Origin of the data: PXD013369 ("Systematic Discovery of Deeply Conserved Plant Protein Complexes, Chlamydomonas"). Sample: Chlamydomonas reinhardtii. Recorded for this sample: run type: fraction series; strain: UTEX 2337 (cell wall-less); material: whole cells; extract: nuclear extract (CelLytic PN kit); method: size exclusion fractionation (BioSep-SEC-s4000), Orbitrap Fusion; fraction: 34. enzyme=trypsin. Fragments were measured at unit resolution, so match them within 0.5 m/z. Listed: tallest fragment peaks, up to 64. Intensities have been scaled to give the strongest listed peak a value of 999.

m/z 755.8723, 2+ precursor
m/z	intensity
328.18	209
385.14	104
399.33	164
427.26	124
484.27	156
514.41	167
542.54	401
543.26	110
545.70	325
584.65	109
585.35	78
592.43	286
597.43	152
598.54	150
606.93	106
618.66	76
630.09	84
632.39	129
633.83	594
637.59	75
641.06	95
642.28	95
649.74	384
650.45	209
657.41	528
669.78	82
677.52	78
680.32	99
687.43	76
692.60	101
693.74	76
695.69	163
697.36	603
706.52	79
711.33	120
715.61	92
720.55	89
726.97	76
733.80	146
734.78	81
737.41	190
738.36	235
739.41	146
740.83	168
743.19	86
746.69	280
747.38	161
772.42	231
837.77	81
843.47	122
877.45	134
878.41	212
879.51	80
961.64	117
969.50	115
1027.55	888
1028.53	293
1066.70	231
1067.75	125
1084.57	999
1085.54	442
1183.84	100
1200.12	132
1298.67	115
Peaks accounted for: 657.41 -> y7, 772.42 -> y8 +D, 843.47 -> y9 +A, 1027.55 -> y11 +PS, 514.41 -> y11(2+), 1084.57 -> y12 +G, 592.43 -> y13(2+) +V, 1298.67 -> y14 +D, 649.74 -> y14(2+), 328.18 -> b3 +LVD, 427.26 -> b4 +V, 484.27 -> b5 +G, 969.50 -> b10, 650.45 -> b7-H2O, 399.33 -> a4, 542.54 -> y6 or y12(2+), 1028.53 -> y11+i, 1085.54 -> y12+i
Proposed sequence: LVDVGPSADDGPAAAR [confident]
Molecular formula: C63H103N19O24
Bond coverage: 8 of 15
Protein match: U3 small nucleolar RNA-associated protein 22 (CHLRE_07g332800v5, A0A2K3DK03)
Protein's organism: Chlamydomonas reinhardtii
Stretches of unproven order: L1-V2, P6-S7, G11-R16